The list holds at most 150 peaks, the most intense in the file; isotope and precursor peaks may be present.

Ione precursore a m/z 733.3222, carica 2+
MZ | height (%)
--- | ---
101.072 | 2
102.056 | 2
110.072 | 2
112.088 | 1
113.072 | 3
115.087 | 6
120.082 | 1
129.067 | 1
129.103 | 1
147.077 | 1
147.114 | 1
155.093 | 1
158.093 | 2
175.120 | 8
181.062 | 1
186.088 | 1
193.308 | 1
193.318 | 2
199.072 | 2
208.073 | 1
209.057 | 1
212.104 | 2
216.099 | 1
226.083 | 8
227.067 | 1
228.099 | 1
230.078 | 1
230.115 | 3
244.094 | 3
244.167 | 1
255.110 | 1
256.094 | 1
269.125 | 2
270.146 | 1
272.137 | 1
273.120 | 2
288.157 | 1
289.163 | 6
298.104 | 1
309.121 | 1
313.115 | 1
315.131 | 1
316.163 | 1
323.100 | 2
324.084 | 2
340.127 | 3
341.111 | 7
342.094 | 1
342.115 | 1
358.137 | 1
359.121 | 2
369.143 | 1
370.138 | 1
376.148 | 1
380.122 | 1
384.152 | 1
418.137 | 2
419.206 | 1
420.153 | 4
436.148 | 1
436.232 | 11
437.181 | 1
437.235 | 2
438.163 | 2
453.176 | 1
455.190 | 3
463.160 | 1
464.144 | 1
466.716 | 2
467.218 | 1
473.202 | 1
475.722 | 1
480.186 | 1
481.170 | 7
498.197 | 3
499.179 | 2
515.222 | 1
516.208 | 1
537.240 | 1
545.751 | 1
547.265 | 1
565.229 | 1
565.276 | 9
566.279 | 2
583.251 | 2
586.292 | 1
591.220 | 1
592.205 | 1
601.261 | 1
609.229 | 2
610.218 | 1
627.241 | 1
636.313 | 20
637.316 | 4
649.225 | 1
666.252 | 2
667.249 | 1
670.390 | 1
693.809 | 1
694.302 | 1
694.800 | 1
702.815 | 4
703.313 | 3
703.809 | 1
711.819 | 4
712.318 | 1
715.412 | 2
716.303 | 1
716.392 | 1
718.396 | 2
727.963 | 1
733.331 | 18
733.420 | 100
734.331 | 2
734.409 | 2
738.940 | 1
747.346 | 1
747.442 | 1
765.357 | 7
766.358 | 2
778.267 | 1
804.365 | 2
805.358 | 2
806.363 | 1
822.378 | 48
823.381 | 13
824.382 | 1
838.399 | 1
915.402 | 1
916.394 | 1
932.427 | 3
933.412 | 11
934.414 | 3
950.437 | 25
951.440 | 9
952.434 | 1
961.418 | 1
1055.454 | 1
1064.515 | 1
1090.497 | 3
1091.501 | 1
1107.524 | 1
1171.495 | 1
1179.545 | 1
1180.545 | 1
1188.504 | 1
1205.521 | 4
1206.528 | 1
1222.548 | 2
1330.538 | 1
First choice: ENDR[Deamidated]QGEAEFNR
Estimated probability: 99%
Modified residues: citrullination on R4
Precursor mass error: +4.7 ppm
Backbone bonds with an ion: 10 of 11
Neutral mass: 1464.630 Da
Assignments: 822.378 -> y7+; 950.437 -> y8+; 636.313 -> y5+; 823.381 -> y7+ isotope; 436.232 -> y3+; 933.412 -> y8-NH3+; 565.276 -> y4+; 951.440 -> y8+ isotope; 226.083 -> b2-H2O+; 175.120 -> y1+; 341.111 -> b3-H2O+; 765.357 -> y6+; 289.163 -> y2+; 1205.521 -> y10-NH3+; 637.316 -> y5+ isotope; 932.427 -> y8-H2O+; 934.414 -> y8-NH3+ isotope; 1090.497 -> y9-NH3+; 244.094 -> b2+; 498.197 -> b4-H2O+; 102.056 -> a1+; 359.121 -> b3+; 101.072 -> immonium Q; 566.279 -> y4+ isotope; 805.358 -> y7-NH3+; 804.365 -> y7-H2O+; 499.179 -> b4-NH3+; 466.716 -> y8-H2O++; 766.358 -> y6+ isotope; 437.235 -> y3+ isotope; 273.120 -> int DR[Deamidated]; 158.093 -> y1-NH3+; 1222.548 -> y10+; 1206.528 -> y10-NH3+ isotope; 272.137 -> y2-NH3+; 1107.524 -> y9+; 516.208 -> b4+; 315.131 -> int QGE; 467.218 -> y8-H2O++ isotope; 230.078 -> int ND; 227.067 -> b2-NH3+; 419.206 -> y3-NH3+; 1091.501 -> y9-NH3+ isotope; 806.363 -> y7-NH3+ isotope; 475.722 -> y8++; 747.346 -> y6-H2O+; 545.751 -> y9-NH3++; 824.382 -> y7+ 2nd isotope; 547.265 -> y4-H2O+; 186.088 -> int QG; 627.241 -> b5-NH3+; 342.094 -> b3-NH3+; 216.099 -> a2+; 342.115 -> b3-H2O+ isotope; 515.222 -> int NDR[Deamidated]Q; 120.082 -> immonium F; 112.088 -> immonium R-NH3

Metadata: Sample species: Homo sapiens. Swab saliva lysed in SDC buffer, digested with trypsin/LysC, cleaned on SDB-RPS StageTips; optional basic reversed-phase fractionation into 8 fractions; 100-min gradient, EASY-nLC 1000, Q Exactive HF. Sample conditions: material: saliva; clinical group: healthy. These are HCD spectra.